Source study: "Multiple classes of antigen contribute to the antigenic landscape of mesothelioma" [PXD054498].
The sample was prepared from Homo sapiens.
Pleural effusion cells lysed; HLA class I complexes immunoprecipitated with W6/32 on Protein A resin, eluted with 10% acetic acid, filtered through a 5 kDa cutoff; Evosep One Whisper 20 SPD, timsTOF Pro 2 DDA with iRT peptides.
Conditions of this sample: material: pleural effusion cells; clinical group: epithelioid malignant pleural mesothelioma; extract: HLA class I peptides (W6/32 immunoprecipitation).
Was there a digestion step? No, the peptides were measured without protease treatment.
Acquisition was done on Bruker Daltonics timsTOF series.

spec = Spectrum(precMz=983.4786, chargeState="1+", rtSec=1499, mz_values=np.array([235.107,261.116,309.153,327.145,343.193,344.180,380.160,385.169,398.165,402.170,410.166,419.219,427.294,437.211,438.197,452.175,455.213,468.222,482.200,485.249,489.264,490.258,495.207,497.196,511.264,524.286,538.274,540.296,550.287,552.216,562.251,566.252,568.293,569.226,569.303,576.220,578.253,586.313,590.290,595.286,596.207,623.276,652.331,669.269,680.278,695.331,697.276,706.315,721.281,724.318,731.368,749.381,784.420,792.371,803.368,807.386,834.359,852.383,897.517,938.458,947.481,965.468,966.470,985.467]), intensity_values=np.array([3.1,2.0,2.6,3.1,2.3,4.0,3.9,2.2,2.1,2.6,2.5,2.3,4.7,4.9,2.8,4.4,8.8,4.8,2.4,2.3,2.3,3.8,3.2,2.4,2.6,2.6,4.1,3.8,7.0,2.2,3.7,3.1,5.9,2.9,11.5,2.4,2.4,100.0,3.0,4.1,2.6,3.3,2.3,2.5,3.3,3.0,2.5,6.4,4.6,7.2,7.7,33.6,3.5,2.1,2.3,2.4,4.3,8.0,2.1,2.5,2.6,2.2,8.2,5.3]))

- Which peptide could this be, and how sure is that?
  {"AYYPAGTQL": "high, 99%"}

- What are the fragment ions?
  235.107 is b2 | 261.116 is int. YP | 343.193 is y3-H2O | 398.165 is b3 | 455.213 is int. PAGTQ | 489.264 is y5 | 495.207 is b4 | 566.252 is b5 | 568.293 is y6-H2O | 569.303 is y6-NH3 | 586.313 is y6 | 595.286 is a6 | 623.276 is b6 | 706.315 is b7-H2O | 724.318 is b7 | 731.368 is y7-H2O | 749.381 is y7 | 834.359 is b8-H2O | 852.383 is b8 | 965.468 is prec-H2O | 966.470 is prec-NH3